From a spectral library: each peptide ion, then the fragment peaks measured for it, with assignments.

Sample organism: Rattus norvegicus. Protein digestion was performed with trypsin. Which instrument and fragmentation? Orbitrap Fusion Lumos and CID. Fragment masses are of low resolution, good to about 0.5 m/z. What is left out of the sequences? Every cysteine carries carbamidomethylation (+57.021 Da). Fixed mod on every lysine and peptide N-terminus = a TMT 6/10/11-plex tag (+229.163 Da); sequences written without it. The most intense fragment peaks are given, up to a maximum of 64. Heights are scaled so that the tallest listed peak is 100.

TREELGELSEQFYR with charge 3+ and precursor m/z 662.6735
359.2	4	?
373.3	6	?
376.3	4	?
457.5	3	?
458.4	4	?
485.2	3	y3
506.6	9	?
507.3	6	?
508.6	4	?
522.9	15	b7²⁺
555.7	6	?
556.4	28	?
557.2	4	?
579.3	5	?
580.0	3	?
588.6	3	?
595.4	10	y4-H2O
596.9	7	?
599.0	3	?
603.0	5	?
603.8	3	?
604.6	3	?
607.7	3	?
612.8	100	y10-NH3²⁺ or y10-H2O²⁺
613.5	29	?
614.5	3	?
617.2	3	?
619.0	10	?
623.3	3	?
629.3	6	?
630.5	10	?
641.7	3	?
644.3	10	?
645.0	3	?
646.3	9	?
647.1	4	?
648.3	18	?
651.1	3	?
653.2	8	?
653.9	12	?
656.6	8	?
687.4	4	?
728.4	3	?
740.0	8	?
742.4	3	?
751.4	11	b11²⁺
758.1	3	?
759.4	6	?
760.4	4	?
811.1	4	?
812.3	3	?
825.0	6	?
829.3	8	y6
853.7	4	?
870.1	4	?
878.5	5	?
892.6	3	?
906.6	8	b13²⁺
914.7	12	?
915.6	5	?
916.5	4	?
942.5	5	y7
943.6	3	y7 M+1
1027.6	3	?
Estimated confidence: 0.99

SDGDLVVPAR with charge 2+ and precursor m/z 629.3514
230.2	9	?
317.2	5	b1
326.2	18	y3-NH3
335.2	4	?
343.2	16	y3
432.2	37	b2
442.1	7	y4
448.2	5	?
489.6	5	?
507.2	6	?
523.3	26	?
529.3	18	?
530.2	7	?
532.6	6	?
541.3	8	y5
555.3	11	?
562.4	4	?
565.6	5	?
572.8	7	?
574.0	6	?
575.2	6	?
585.3	7	?
586.3	6	?
590.3	8	?
596.4	8	?
597.2	11	?
597.8	38	?
601.4	6	?
602.4	5	?
603.2	7	?
604.3	92	b4
606.2	5	?
607.4	13	?
608.0	12	?
611.2	38	?
612.2	7	?
613.0	8	?
614.1	11	?
617.1	8	?
618.2	11	?
619.6	6	?
620.4	68	prec-H2O²⁺
623.3	10	?
654.4	100	y6
655.4	7	y6 M+1
668.2	11	?
707.0	8	?
717.3	15	b5
767.4	7	?
816.4	36	b6
826.4	52	y8
852.8	5	?
882.4	7	?
915.5	62	b7
916.4	4	b7 M+1
941.4	8	y9
1028.5	9	?
1045.4	10	?
1082.5	4	?
1083.5	18	b9
1099.6	21	?
1100.6	15	?
1101.5	5	?
1103.6	10	?
Estimated confidence: 0.99